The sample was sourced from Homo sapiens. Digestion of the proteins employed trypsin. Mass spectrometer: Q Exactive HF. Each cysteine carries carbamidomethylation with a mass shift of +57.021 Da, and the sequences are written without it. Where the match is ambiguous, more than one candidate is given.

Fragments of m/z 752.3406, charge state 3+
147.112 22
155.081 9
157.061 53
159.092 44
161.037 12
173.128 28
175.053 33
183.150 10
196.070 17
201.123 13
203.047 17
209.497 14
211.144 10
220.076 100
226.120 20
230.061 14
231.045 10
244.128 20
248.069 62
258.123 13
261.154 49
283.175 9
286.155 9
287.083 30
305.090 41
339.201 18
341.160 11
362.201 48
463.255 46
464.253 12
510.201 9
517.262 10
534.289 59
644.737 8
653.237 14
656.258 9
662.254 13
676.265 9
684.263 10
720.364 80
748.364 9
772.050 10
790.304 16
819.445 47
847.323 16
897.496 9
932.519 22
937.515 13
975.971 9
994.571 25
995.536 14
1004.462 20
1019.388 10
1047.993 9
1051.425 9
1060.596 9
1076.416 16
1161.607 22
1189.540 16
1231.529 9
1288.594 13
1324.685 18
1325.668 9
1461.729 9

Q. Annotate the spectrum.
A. y1 +K (147.11); y2 +N (261.15); y3 +T (362.20); y4 +T (463.26); y5 +A (534.29); y6 +W (720.36); y7 +V (819.45); y8 +I (932.52); y9 +Q (1060.60); y10 +T (1161.61); y11 +Y (1324.69); y12 +H (1461.73); y16++ (975.97); y17++ +G (1004.46); y18++ +S (1047.99); b2 +CS (248.07); b3 +G (305.09); b11++ (662.25); y2-NH3 (244.13); y5-NH3 (517.26); b2-H2O (230.06); b3-H2O (287.08); b11-H2O++ (653.24); a2 (220.08); GP internal (155.08); WA internal (258.12); VW internal (286.16); PMCTHY internal (790.30); immonium W (159.09)

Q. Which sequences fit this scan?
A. CSGPMCTHYTQIVWATTNK 0.99

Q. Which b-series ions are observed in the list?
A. b2, b3 and b11.

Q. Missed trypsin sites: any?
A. Missed sites: 0.

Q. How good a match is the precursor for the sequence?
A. Expected m/z 752.3396; deviation +1.3 ppm.